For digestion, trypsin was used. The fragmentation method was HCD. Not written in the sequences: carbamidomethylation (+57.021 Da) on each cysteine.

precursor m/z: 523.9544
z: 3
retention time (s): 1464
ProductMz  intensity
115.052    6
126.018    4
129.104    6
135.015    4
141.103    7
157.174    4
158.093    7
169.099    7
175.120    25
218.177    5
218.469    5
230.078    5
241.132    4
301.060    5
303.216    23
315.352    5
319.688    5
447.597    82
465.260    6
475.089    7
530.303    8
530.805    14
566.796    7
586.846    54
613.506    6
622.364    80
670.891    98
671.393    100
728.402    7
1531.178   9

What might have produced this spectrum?
GGDPALIRETQEKR
Probability correct: 0.99

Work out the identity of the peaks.
b2 (115.052), int(PA-CO) (141.103), y1-NH3 (158.093), int(PA) (169.099), y1 (175.120), b3 (230.078), y2 (303.216), y11+++ (447.597), y8++ (530.303), y9++ (586.846), y10++ (622.364), y11++ (670.891), y11++ isotope (671.393), y12++ (728.402)